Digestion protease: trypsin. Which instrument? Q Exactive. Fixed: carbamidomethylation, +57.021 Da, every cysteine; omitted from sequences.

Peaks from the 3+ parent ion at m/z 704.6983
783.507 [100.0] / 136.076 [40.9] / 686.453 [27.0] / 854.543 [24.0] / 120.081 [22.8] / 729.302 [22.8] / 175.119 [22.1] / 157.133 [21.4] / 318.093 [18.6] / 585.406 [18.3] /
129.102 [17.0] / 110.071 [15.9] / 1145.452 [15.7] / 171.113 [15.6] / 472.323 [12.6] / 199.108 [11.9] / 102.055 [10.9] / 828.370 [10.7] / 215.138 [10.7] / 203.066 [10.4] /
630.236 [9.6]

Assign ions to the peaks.
y1 +R 175.119, y4 +LAL 472.323, y5 +L 585.406, y6 +T 686.453, y7 +P 783.507, y8 +A 854.543, b6 630.236, b7 +V 729.302, b8 +V 828.370, b11 +SDD 1145.452, int PT-CO 171.113, int PT 199.108, int DS 203.066, int TL 215.138, int SDD 318.093, imm. E 102.055

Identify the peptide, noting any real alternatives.
  SPDSENVVSDDLAPTLLALR (99%)

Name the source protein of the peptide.
Cardiomyopathy-associated protein 5 (Cmya5, E9QLJ0), residues 1566 to 1585.